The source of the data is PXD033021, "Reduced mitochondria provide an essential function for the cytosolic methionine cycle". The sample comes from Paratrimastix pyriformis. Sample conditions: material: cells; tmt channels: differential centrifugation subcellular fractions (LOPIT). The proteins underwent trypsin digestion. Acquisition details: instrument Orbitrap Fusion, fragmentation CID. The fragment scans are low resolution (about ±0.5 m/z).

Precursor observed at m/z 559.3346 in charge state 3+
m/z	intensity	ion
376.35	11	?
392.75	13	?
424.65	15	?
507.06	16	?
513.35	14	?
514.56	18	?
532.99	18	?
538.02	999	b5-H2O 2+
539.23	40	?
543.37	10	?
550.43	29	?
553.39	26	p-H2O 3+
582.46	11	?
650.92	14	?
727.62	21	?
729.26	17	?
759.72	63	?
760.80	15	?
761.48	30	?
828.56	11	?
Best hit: [TMT6plex]-NM[Oxidation]K[TMT6plex]PFAHK[TMT6plex]
Probability: 85%
Modifications: a TMT 6/10/11-plex tag on the N-terminus, oxidation on M2, a TMT 6/10/11-plex tag on K3 and a TMT 6/10/11-plex tag on K8 | Monoisotopic mass: 1674.9848 Da | Precursor error: -1.7 ppm | Cleavages seen: 0 of 7 | Protein match: Class I SAM-dependent methyltransferase (PAPYR_8574, A0ABQ8UD19) | Protein positions: 232-239 | Species: Paratrimastix pyriformis | Precursor neutral mass: 1674.982 Da | Residues whose order the peaks leave open: N1-K8